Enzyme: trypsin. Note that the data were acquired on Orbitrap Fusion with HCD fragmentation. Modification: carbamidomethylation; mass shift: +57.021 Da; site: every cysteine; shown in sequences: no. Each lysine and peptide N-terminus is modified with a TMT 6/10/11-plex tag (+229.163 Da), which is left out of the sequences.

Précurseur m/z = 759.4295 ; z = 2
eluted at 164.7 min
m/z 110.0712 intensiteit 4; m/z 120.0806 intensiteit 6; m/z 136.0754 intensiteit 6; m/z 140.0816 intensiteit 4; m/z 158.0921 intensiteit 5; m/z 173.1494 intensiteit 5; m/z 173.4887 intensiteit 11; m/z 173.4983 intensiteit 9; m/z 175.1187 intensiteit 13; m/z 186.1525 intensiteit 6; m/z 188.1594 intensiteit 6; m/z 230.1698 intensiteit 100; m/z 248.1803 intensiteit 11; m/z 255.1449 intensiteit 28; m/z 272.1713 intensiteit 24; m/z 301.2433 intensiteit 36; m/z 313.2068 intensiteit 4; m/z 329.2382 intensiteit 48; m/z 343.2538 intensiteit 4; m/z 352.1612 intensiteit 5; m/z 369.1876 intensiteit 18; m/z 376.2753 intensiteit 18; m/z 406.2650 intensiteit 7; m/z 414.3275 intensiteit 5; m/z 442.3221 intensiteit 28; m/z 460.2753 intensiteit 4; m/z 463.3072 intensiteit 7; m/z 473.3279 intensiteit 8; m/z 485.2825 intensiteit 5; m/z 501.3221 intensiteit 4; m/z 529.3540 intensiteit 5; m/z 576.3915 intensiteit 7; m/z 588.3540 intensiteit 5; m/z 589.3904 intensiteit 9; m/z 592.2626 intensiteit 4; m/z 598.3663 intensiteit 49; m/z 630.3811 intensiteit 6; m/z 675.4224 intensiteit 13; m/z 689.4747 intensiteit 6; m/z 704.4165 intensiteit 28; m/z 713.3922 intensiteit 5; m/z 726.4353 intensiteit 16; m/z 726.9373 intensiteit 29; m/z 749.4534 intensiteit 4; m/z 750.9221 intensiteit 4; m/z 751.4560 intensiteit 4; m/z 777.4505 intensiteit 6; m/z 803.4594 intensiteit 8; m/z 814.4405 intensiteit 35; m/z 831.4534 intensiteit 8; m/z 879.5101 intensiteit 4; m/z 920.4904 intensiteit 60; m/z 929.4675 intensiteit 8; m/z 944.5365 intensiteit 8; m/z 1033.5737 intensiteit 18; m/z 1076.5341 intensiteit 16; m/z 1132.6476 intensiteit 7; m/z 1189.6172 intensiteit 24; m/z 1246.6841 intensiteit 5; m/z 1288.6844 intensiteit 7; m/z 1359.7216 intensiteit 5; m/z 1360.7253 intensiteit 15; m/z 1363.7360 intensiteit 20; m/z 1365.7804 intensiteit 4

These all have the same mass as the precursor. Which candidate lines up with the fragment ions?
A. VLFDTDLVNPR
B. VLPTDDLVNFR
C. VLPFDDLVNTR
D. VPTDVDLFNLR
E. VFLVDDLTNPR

A: VLFDTDLVNPR. b and y ions matched in the spectrum: 17 for A, 5 for B, 5 for C, 3 for D and 8 for E.

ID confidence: 99%
Ion assignments: 120.0806 = imm. F; 158.0921 = y1-17; 175.1187 = y1; 230.1698 = intact tag; 255.1449 = y2-17; 272.1713 = y2; 301.2433 = a1; 329.2382 = b1; 369.1876 = y3-17; 414.3275 = a2; 442.3221 = b2; 485.2825 = y4; 589.3904 = b3; 598.3663 = y5; 704.4165 = b4; 713.3922 = y6; 750.9221 = precursor-17^2; 814.4405 = y7; 920.4904 = b6; 929.4675 = y8; 1033.5737 = b7; 1076.5341 = y9; 1132.6476 = b8; 1189.6172 = y10; 1246.6841 = b9